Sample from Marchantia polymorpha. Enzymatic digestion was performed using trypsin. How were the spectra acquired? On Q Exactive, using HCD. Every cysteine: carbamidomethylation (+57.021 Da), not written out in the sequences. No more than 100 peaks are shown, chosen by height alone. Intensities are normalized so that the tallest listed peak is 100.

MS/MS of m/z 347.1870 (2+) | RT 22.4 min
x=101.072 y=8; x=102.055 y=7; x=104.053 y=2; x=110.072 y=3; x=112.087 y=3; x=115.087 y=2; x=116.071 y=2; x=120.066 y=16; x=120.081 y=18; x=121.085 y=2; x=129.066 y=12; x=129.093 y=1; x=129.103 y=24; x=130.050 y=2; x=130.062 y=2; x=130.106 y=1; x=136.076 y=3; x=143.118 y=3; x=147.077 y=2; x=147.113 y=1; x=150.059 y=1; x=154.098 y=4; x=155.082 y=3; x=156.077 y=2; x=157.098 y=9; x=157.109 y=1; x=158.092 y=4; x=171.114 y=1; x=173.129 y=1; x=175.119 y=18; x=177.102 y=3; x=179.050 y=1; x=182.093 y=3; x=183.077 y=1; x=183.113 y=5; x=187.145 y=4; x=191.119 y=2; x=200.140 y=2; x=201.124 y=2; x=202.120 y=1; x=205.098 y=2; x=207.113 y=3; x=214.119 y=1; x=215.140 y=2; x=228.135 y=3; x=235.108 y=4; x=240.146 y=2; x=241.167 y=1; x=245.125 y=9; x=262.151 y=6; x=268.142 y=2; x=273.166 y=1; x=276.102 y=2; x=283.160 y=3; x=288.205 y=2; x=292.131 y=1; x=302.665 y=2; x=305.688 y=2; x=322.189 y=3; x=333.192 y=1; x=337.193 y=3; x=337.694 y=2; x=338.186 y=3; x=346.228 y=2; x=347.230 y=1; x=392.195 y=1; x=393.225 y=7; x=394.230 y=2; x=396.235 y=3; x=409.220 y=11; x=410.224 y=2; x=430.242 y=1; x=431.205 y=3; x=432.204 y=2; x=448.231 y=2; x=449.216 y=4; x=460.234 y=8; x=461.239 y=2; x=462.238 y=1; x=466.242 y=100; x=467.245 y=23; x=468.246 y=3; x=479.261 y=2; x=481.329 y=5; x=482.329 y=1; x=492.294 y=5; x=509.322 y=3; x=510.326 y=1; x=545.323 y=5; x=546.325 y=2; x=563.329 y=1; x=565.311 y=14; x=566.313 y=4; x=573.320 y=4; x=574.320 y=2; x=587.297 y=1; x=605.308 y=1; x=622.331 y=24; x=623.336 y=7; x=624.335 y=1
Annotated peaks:
175.119 y1 +R
262.151 y2 +S
409.220 y3 +F
466.242 y4 +G
565.311 y5 +V
283.160 y5 2+
622.331 y6 +G
129.066 b2 +AG
228.135 b3 +V
157.109 y1-H2O
158.092 y1-NH3
245.125 y2-NH3
392.195 y3-NH3
448.231 y4-H2O
449.216 y4-NH3
605.308 y6-NH3
302.665 y6-H2O 2+
101.072 a2
200.140 a3
338.186 parent-H2O 2+
129.103 internal GV-CO
157.098 internal GV
177.102 internal GF-CO
205.098 internal GF
207.113 internal FS-CO
214.119 internal GVG
235.108 internal FS
292.131 internal GFS
112.087 imm(R-NH3)
120.081 imm(F)
121.085 imm(F) 13C
130.106 internal GV-CO 13C
410.224 y3 13C
467.245 y4 13C
468.246 y4 13C2
566.313 y5 13C
623.336 y6 13C
624.335 y6 13C2
Candidates: {"AGVGFSR": "99%"}
Molecular formula: C30H48N10O9
Calculated monoisotopic mass: 692.3606 Da
Share of listed intensity explained: 67%
Cleavages seen: 6 of 6
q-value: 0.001
Precursor neutral mass: 692.359 Da
Residues the ladder does not order: none